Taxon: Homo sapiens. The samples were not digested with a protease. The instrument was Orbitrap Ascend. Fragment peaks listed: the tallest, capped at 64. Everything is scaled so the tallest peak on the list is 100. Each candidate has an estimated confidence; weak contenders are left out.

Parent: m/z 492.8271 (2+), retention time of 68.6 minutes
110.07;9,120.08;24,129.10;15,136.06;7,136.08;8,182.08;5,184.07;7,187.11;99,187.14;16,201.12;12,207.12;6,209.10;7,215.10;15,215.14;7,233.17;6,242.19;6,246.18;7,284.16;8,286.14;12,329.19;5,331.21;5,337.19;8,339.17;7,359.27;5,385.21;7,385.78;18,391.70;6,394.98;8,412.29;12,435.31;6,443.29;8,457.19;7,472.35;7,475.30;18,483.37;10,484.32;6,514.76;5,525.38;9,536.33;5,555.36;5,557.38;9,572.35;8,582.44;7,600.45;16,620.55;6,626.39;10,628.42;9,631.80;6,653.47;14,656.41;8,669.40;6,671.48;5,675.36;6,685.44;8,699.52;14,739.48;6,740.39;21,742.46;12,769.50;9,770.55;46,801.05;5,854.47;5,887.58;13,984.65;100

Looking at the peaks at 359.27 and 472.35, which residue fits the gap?
Gap of 113.08 observed, consistent with residue mass 113.08 for leucine or isoleucine (L/I).

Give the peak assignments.
246.18 -> y2 +KV | 359.27 -> y3 +L | 472.35 -> y4 +I | 600.45 -> y5 +K | 699.52 -> y6 +V | 770.55 -> y7 +A | 385.78 -> y7^2 | 435.31 -> y8^2 +V | 215.10 -> b2 +DV | 286.14 -> b3 +A | 385.21 -> b4 +V | 626.39 -> b6 +KI | 739.48 -> b7 +L | 187.11 -> a2 | 484.32 -> precursor-17^2 | 984.65 -> precursor | 412.29 -> AVKI internal | 483.37 -> KILK internal

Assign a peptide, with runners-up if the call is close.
{"DVAVKILKV": "99%"}